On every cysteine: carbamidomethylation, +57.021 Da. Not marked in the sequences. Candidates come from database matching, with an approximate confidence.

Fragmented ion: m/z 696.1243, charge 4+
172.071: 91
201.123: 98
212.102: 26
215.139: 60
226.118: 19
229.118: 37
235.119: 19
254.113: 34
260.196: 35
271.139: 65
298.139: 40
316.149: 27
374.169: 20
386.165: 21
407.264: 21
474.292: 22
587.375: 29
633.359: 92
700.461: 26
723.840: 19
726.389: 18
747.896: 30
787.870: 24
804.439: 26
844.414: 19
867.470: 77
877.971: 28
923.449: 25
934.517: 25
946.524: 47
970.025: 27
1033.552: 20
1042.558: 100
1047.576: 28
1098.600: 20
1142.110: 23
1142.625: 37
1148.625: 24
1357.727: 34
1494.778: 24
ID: NGVDLSIGSALFLHNTFKPHPEFLK
Certainty: very high, 99%
Modified residues: none; Formula: C130H197N33O35; Error: +1.1 ppm; Share of listed intensity explained: 67%; Bonds covered: 16 of 24; Organism: Salmo salar; Measured neutral mass: 2780.468 Da
Marked peaks: {"260.196": "y2", "407.264": "y3", "633.359": "y5", "867.470": "y7", "1142.625": "y9", "1357.727": "y11", "1494.778": "y12", "747.896": "y12^2+", "804.439": "y13^2+", "877.971": "y14^2+", "934.517": "y15^2+", "970.025": "y16^2+", "1098.600": "y19^2+", "1142.110": "y20^2+", "172.071": "b2", "271.139": "b3", "386.165": "b4", "1033.552": "y18-17^2+", "254.113": "b3-17", "201.123": "internal-LS", "229.118": "internal-DL", "235.119": "internal-PH", "298.139": "internal-DLS-18", "316.149": "internal-DLS", "374.169": "internal-PEF"}

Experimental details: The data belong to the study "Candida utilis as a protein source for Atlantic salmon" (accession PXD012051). The sample material stems from Salmo salar. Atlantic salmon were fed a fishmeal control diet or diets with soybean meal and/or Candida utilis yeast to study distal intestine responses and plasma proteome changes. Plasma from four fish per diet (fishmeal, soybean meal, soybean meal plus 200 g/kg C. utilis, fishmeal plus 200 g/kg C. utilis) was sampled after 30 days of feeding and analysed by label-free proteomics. Conditions of this sample: material: blood plasma. Enzymatic digestion was performed using trypsin. Instrument for these spectra: Q Exactive.